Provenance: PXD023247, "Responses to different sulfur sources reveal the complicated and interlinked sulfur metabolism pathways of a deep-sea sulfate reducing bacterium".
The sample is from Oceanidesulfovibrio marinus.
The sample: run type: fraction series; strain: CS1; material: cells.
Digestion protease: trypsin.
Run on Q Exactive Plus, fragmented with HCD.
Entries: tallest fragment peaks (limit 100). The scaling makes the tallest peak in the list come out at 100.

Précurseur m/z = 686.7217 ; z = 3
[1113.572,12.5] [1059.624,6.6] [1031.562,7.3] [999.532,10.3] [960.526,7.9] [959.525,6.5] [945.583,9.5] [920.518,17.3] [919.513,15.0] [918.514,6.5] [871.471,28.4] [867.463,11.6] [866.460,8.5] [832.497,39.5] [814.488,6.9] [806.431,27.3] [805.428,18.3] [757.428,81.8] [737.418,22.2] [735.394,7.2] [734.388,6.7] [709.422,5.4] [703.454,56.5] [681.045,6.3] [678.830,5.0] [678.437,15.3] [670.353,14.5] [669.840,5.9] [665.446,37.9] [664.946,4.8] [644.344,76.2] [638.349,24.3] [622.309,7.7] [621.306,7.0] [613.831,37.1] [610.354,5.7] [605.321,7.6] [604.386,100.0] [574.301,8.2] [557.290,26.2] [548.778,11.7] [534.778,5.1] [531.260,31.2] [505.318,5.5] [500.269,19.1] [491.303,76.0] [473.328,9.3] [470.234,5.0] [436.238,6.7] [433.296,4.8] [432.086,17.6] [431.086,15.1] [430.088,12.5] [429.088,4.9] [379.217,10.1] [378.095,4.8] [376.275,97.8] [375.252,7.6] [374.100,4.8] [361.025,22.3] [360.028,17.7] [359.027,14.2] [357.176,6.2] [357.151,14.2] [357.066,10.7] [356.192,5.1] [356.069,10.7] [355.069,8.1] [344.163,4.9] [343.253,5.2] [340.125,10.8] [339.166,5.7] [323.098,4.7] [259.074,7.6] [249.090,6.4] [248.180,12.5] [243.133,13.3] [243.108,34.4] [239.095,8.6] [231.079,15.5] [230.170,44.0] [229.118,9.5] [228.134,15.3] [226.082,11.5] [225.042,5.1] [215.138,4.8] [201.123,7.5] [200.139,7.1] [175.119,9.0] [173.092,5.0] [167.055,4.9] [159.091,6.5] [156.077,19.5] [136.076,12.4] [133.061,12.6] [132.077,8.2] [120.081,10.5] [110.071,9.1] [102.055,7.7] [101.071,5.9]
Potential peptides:
- [+229.1629]-GEDIINQNLEVLDK[+229.1629] (confidence 0.99)
Formula: C84[13C]8H154N20[15N]2O30
Calculated mass: 2057.1410 Da
Share of listed intensity explained: 45%
Neutral mass: 2057.143 Da
Residues whose order the peaks leave open: G1-D3
Labelled peaks: immonium Q = 101.071; immonium E = 102.055; intact tag = 230.170; int. NLE-H2O = 339.166; int. INQ = 356.192; int. NQN = 357.151; int. NLE = 357.176; y1 = 376.275; int. INQN = 470.234; y2 = 491.303; b3 = 531.260; y3 = 604.386; b4 = 644.344; prec-NH3³⁺ = 681.045; y4 = 703.454; b5 = 757.428; y5-H2O = 814.488; y5 = 832.497; b6 = 871.471; y6 = 945.583; b7 = 999.532; y7 = 1059.624; b8 = 1113.572